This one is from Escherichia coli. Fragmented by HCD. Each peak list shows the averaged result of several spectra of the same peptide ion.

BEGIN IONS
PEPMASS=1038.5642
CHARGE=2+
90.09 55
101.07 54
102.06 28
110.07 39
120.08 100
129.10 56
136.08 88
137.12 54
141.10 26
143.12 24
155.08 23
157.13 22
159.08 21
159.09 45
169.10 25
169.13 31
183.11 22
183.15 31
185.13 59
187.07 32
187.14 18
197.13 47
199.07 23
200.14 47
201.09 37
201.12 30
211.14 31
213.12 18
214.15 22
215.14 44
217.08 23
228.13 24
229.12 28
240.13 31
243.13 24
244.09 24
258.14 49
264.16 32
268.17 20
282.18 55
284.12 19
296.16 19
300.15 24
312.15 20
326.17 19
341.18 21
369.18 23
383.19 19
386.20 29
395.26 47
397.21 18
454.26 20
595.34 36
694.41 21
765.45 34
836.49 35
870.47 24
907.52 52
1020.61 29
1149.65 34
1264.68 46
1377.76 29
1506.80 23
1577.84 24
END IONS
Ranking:
1. SGIQLAELDELAAAVAELPR[Label:13C(6)15N(4)] (very strong, 99%)
Modifications: a heavy SILAC label on R20 | Elemental formula: C84[13C]6H152N20[15N]4O31 | Calculated monoisotopic mass: 2075.1138 Da | Share of listed intensity explained: 36% | Cleavages seen: 16 of 19 | Protein match: Pyridoxal phosphate homeostasis protein (yggS, P67080) | Location: 138-157
Interpreted peaks: [(101.07, "immonium Q"), (102.06, "immonium E"), (185.13, "y1"), (240.13, "b3-18"), (258.14, "b3"), (282.18, "y2"), (300.15, "VAE internal"), (369.18, "b4-17"), (386.20, "b4"), (395.26, "y3"), (595.34, "y5"), (694.41, "y6"), (765.45, "y7"), (836.49, "y8"), (907.52, "y9"), (1020.61, "y10"), (1149.65, "y11"), (1264.68, "y12"), (1377.76, "y13"), (1506.80, "y14"), (1577.84, "y15")]